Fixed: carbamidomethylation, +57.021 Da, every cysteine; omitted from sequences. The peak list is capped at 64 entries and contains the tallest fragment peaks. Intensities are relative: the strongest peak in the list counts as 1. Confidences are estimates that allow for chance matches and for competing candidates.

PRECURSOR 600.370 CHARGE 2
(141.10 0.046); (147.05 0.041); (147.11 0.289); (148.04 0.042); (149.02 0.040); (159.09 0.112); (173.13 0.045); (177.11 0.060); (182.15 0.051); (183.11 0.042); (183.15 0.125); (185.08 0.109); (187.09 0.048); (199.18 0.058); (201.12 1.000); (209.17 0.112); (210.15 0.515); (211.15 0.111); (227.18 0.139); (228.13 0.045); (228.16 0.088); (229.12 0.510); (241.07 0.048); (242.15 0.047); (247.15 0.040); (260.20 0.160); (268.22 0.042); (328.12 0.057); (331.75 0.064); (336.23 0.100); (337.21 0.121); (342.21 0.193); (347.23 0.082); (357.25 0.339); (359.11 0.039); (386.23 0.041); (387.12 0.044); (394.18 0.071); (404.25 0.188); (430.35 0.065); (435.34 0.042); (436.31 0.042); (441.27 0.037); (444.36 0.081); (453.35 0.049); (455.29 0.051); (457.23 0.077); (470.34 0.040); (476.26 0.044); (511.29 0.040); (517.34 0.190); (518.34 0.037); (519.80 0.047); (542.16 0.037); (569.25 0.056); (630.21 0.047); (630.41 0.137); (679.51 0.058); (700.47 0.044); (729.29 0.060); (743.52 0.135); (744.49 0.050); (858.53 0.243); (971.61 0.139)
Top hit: DLLDLLLGSLK (90%)
Modifications: none
Theoretical neutral mass: 1198.7173 Da
Explained intensity: 50%
Cleavages seen: 9 of 10
Source protein: Maestro heat-like repeat-containing protein family member 7 (MROH7, Q68CQ1)
Location: 814-824
Protein's organism: Homo sapiens
Residues whose order the peaks leave open: D1-L2
Matched peaks:
(141.10 0.046) ?; (147.05 0.041) ?; (147.11 0.289) y1; (148.04 0.042) ?; (149.02 0.040) ?; (159.09 0.112) ?; (173.13 0.045) ?; (177.11 0.060) ?; (182.15 0.051) ?; (183.11 0.042) ?; (183.15 0.125) ?; (185.08 0.109) ?; (187.09 0.048) ?; (199.18 0.058) internal LL-CO; (201.12 1.000) a2; (209.17 0.112) ?; (210.15 0.515) ?; (211.15 0.111) ?; (227.18 0.139) internal LL; (228.13 0.045) ?; (228.16 0.088) ?; (229.12 0.510) b2; (241.07 0.048) ?; (242.15 0.047) ?; (247.15 0.040) ?; (260.20 0.160) y2; (268.22 0.042) ?; (328.12 0.057) ?; (331.75 0.064) ?; (336.23 0.100) ?; (337.21 0.121) ?; (342.21 0.193) b3; (347.23 0.082) y3; (357.25 0.339) ?; (359.11 0.039) ?; (386.23 0.041) y4-H2O; (387.12 0.044) ?; (394.18 0.071) ?; (404.25 0.188) y4; (430.35 0.065) ?; (435.34 0.042) ?; (436.31 0.042) ?; (441.27 0.037) ?; (444.36 0.081) ?; (453.35 0.049) ?; (455.29 0.051) ?; (457.23 0.077) b4; (470.34 0.040) ?; (476.26 0.044) ?; (511.29 0.040) ?; (517.34 0.190) y5; (518.34 0.037) ?; (519.80 0.047) ?; (542.16 0.037) ?; (569.25 0.056) ?; (630.21 0.047) ?; (630.41 0.137) y6; (679.51 0.058) ?; (700.47 0.044) ?; (729.29 0.060) ?; (743.52 0.135) y7; (744.49 0.050) ?; (858.53 0.243) y8; (971.61 0.139) y9

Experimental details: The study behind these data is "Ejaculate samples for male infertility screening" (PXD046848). Organism(s): Homo sapiens. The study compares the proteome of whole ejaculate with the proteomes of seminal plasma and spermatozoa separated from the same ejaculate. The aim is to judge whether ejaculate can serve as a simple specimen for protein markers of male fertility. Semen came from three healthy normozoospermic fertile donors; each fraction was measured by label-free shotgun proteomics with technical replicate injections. Conditions of this sample: material: spermatozoa; clinical group: healthy normozoospermic fertile. The protein sample was treated with trypsin for digestion. Source instrument: Q Exactive HF.